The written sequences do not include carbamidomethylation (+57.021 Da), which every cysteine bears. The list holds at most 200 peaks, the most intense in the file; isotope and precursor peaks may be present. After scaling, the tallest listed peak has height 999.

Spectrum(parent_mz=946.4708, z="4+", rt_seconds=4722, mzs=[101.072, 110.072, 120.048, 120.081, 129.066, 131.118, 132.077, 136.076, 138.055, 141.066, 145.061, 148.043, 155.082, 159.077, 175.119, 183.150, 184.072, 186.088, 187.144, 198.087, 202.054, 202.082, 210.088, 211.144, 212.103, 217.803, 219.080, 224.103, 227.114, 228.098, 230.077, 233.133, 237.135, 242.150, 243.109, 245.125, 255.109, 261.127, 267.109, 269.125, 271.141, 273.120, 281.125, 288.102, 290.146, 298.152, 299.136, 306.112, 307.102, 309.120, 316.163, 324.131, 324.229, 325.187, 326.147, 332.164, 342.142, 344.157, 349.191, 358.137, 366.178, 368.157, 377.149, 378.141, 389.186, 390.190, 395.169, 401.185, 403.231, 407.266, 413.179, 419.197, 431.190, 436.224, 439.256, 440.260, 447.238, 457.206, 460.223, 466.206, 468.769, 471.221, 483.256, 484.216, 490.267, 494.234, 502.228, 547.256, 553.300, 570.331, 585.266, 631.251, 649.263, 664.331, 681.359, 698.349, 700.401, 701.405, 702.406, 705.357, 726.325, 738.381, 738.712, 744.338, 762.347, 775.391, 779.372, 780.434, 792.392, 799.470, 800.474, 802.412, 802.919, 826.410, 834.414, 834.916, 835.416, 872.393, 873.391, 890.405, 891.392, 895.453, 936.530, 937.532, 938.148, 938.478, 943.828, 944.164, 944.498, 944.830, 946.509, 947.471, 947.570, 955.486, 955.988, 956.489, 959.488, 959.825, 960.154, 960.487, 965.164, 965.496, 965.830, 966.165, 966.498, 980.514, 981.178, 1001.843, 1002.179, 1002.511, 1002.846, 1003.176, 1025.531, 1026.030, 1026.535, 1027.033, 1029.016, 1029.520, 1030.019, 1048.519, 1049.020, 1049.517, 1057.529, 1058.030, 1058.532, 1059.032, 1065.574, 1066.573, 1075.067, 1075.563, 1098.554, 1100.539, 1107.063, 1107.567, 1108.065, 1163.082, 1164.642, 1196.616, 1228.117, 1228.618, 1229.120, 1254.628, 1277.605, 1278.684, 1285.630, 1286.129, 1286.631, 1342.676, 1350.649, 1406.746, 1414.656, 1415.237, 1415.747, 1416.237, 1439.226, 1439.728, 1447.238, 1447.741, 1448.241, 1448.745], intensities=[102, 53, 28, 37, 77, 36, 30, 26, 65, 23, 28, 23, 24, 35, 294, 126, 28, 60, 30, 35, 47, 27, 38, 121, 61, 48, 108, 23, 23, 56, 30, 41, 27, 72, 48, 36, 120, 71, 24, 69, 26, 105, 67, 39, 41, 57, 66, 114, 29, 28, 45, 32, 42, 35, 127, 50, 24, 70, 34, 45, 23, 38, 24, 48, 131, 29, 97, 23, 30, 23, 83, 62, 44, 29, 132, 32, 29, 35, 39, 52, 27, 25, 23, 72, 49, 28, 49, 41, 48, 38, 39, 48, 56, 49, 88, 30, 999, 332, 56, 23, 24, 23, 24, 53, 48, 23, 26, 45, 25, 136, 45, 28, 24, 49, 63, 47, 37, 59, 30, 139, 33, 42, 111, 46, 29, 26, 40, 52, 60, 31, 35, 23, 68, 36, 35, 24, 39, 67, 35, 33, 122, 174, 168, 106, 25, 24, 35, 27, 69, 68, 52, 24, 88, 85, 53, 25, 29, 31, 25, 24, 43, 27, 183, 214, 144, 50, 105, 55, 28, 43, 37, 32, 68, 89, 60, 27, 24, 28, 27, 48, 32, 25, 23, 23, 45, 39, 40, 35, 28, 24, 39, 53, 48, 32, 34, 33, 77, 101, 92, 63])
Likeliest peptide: AGGSASAM(ox)LQPLLDNQVGFK(gg)NM(ox)QNVEHVPLSLDR (prob. 99%)
Mods: oxidation on M8, a diglycine remnant of ubiquitin on K20 and oxidation on M22; Chemical formula: C160H260N48O54S2; Monoisotopic mass: 3781.8516 Da; Intensity explained: 75%; Observed mass: 3781.854 Da
Annotation:
mz,ion
175.119,y1
290.146,y2
403.231,y3
490.267,y4
700.401,y6
799.470,y7
936.530,y8
468.769,y8^2
1065.574,y9
1164.642,y10
1278.684,y11
1406.746,y12
834.414,y14^2
955.486,y15^2
1029.016,y16^2
1057.529,y17^2
705.357,y17^3
1107.063,y18^2
738.381,y18^3
1228.117,y20^2
1285.630,y21^2
1447.238,y24^2
965.164,y24^3
129.066,b2
186.088,b3
273.120,b4
344.157,b5
431.190,b6
502.228,b7
649.263,b8
762.347,b9
890.405,b10
1100.539,b12
802.412,y14-CH4SO^2
1025.531,y17-CH4SO^2
1048.519,y17-H2O^2
1049.020,y17-NH3^2
1075.067,y18-CH4SO^2
1415.237,y24-CH4SO^2
255.109,b4-H2O
326.147,b5-H2O
413.179,b6-H2O
484.216,b7-H2O
585.266,b8-CH4SO
631.251,b8-H2O
698.349,b9-CH4SO
744.338,b9-H2O
826.410,b10-CH4SO
872.393,b10-H2O
1350.649,b25-H2O^2
101.072,a2
245.125,a4
316.163,a5
141.066,int. SA-H2O
145.061,int. GS
159.077,int. SA
183.150,int. PL-CO
184.072,int. GGS-H2O
202.082,int. GGS
211.144,int. PL
219.080,int. AM(ox)
230.077,int. DN
233.133,int. M(ox)L-CO
237.135,int. HV
242.150,int. LQ
243.109,int. NQ
261.127,int. M(ox)L
267.109,int. EH
288.102,int. SAM(ox)-H2O
306.112,int. SAM(ox)
324.229,int. PLL
332.164,int. AM(ox)L
358.137,int. DNQ
366.178,int. VEH
377.149,int. ASAM(ox)
389.186,int. M(ox)LQ
419.197,int. SAM(ox)L
439.256,int. PLLD
447.238,int. GFK(gg)
457.206,int. DNQV
460.223,int. AM(ox)LQ
471.221,int. LDNQ
553.300,int. PLLDN
681.359,int. PLLDNQ
110.072,imm. H
120.081,imm. F
390.190,int. M(ox)LQ 13C
440.260,int. PLLD 13C
701.405,y6 13C
702.406,y6 13C2
738.712,y18^3 13C
800.474,y7 13C
802.919,y14-CH4SO^2 13C
834.916,y14^2 13C
835.416,y14^2 13C2
873.391,b10-H2O 13C
937.532,y8 13C
955.988,y15^2 13C
956.489,y15^2 13C2
965.496,y24^3 13C
965.830,y24^3 13C2
966.165,y24^3 13C3
1026.030,y17-CH4SO^2 13C
1026.535,y17-CH4SO^2 13C2
1027.033,y17-CH4SO^2 13C3
1029.520,y16^2 13C
1030.019,y16^2 13C2
1049.517,y17-NH3^2 13C
1058.030,y17^2 13C
1058.532,y17^2 13C2
1059.032,y17^2 13C3
1066.573,y9 13C
1075.563,y18-CH4SO^2 13C
1107.567,y18^2 13C
1108.065,y18^2 13C2
1228.618,y20^2 13C
1229.120,y20^2 13C2
1286.129,y21^2 13C
1286.631,y21^2 13C2
1415.747,y24-CH4SO^2 13C
1416.237,y24-CH4SO^2 13C2
1447.741,y24^2 13C
1448.241,y24^2 13C2
1448.745,y24^2 13C3

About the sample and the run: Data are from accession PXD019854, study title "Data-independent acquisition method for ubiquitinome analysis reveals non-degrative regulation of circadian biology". Taxonomy: Homo sapiens. Conditions of this sample: strain: U2OS; material: cells; treatment: MG132 (proteasome inhibitor); dose: 10 µM; time: 4 h; medium: DMEM with 10% fetal bovine serum; extract: diGly (K-ε-GG) antibody enrichment; fraction: pool P2. Digestion protease: trypsin. For these measurements the instrument was Q Exactive and fragmentation was done by HCD.